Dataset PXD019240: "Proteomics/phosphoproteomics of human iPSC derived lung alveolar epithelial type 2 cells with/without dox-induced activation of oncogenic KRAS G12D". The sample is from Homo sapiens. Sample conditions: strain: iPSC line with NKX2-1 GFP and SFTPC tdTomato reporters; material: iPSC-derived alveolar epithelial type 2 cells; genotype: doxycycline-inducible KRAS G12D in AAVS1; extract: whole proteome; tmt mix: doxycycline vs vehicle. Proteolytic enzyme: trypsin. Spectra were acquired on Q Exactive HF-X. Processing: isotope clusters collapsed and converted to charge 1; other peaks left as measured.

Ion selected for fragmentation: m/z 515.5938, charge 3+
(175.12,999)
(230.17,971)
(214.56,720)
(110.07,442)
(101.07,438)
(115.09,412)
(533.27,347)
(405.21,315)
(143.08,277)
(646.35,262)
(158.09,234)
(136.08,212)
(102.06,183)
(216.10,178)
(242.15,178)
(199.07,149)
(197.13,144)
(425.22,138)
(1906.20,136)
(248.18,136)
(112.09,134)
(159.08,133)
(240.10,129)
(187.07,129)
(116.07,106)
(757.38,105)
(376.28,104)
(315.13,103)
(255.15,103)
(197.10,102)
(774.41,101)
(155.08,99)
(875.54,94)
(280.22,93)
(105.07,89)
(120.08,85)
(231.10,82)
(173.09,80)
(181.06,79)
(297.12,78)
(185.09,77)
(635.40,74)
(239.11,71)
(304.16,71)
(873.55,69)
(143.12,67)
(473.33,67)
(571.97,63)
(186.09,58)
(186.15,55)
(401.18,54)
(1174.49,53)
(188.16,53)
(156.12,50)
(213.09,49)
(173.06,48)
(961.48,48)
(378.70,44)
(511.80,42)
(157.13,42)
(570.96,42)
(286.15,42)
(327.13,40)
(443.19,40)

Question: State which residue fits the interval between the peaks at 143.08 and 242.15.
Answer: The interval measures 99.07 and matches valine (V), residue mass 99.07.

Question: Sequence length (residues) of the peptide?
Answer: Length: 14 residues.

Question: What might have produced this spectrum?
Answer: AAVSQQGEQLQTER
Match confidence: near certain, 99%
Other possibilities: none close

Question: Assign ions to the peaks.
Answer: 101.07: Imm-Q; 102.06: Imm-E; 112.09: Imm-R-NH3; 115.09: a2; 143.08: b2; 158.09: y1-NH3; 175.12: y1; 242.15: b3; 286.15: y2-H2O; 297.12: int. QGE-H2O; 304.16: y2; 315.13: int. QGE; 378.70: y6-H2O++; 401.18: int. SQQG; 405.21: y3; 443.19: int. QQGE; 533.27: y4; 646.35: y5; 757.38: y6-NH3; 774.41: y6

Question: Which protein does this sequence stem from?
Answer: FYVE and coiled-coil domain-containing protein 1 (FYCO1, Q9BQS8), residues 265 to 278.

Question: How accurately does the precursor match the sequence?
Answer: The calculated m/z equals 515.5936; accordingly, the error equals +0.3 ppm.